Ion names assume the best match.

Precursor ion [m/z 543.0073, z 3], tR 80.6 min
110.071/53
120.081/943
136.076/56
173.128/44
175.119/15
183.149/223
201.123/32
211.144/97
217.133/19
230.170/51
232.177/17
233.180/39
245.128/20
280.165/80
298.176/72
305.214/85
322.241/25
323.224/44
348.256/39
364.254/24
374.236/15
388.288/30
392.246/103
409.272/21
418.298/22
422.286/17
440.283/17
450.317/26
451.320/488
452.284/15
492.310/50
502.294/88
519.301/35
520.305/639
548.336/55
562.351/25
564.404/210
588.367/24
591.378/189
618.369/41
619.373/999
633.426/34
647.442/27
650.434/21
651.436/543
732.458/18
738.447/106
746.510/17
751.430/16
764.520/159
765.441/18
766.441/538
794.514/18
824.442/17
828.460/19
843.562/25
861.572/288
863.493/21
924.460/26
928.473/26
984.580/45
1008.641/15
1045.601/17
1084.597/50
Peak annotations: 451.320 (y_1), 564.404 (y_2), 651.436 (y_3), 764.520 (y_4), 861.572 (y_5), 1008.641 (y_6), 392.246 (b_1), 520.305 (b_2), 619.373 (b_3), 766.441 (b_4), 863.493 (b_5), 633.426 (y_3-H2O), 746.510 (y_4-H2O), 843.562 (y_5-H2O), 422.286 (y_5-H2O^2+), 502.294 (b_2-H2O), 1045.601 (b_7-H2O), 364.254 (a_1), 492.310 (a_2), 591.378 (a_3), 738.447 (a_4), 173.128 (int. LS-CO), 183.149 (int. PL-CO), 201.123 (int. LS), 211.144 (int. PL), 217.133 (int. FP-CO), 245.128 (int. FP), 280.165 (int. PLS-H2O), 298.176 (int. PLS), 120.081 (immonium F), 305.214 (intact tag)
Top candidate: [+304.2071]-SQVFPLSLK[+304.2071]
Estimated confidence: high, 99%
Molecular formula: C64[13C]14H129N13[15N]4O19
Theoretical neutral mass: 1626.0002 Da
Intensity explained: 86%
Backbone bonds with an ion: 8 of 8
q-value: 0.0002
Measured neutral mass: 1626.000 Da

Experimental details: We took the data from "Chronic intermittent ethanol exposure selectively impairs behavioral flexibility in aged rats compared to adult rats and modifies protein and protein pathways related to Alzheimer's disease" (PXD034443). organism=Rattus norvegicus. Recorded for this sample: material: hippocampus; time: aged (70 weeks old at start); tmt mix: ethanol gavage and water gavage rats; fraction: 21. Proteins were proteolysed with trypsin. Mass spectrometer: Q Exactive HF.